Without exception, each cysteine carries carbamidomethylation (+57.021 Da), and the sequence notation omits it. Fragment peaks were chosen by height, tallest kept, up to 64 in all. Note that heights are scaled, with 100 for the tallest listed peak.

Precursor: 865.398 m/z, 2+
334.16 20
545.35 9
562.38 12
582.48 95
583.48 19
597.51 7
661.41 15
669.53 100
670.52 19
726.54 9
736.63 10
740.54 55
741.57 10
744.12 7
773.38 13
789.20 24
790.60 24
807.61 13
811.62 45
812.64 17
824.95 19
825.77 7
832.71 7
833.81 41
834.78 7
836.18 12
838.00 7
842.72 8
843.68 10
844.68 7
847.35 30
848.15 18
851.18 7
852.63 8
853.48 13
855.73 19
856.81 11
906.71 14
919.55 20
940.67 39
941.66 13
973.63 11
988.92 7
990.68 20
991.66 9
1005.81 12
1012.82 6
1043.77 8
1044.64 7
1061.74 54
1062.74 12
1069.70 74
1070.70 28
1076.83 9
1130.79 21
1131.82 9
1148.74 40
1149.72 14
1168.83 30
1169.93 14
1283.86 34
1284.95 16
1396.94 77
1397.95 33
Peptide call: WM[+15.9949]LDVEEAASPYFR (99%)
PTMs: oxidation on M2
Calculated monoisotopic mass: 1728.7818 Da
Neutral mass: 1728.781 Da
Residues the ladder does not order: W1-M2, P11-R14
Assigned peaks: 669.53 y(5)+; 582.48 y(4)+; 1396.94 y(12)+; 1069.70 y(9)+; 740.54 y(6)+; 1061.74 b(9)+; 811.62 y(7)+; 1148.74 b(10)+; 940.67 y(8)+; 1283.86 y(11)+; 1397.95 y(12)+ isotope; 1168.83 y(10)+; 1070.70 y(9)+ isotope; 790.60 b(6)+; 990.68 b(8)+; 919.55 b(7)+; 670.52 y(5)+ isotope; 583.48 y(4)+ isotope; 812.64 y(7)+ isotope; 1284.95 y(11)+ isotope; 661.41 b(5)+; 1169.93 y(10)+ isotope; 1149.72 b(10)+ isotope; 941.66 y(8)+ isotope; 562.38 b(4)+; 1062.74 b(9)+ isotope; 741.57 y(6)+ isotope; 991.66 b(8)+ isotope; 1043.77 b(9)-H2O+

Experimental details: Origin (species): Selaginella moellendorffii. Sample details: run type: fraction series; material: green tissue; extract: native protein extract, size exclusion chromatography; fraction: SEC fraction 30. Proteolysis: trypsin. Recorded on Orbitrap Fusion Lumos. Low-resolution MS/MS; allow 0.5 m/z on fragment masses.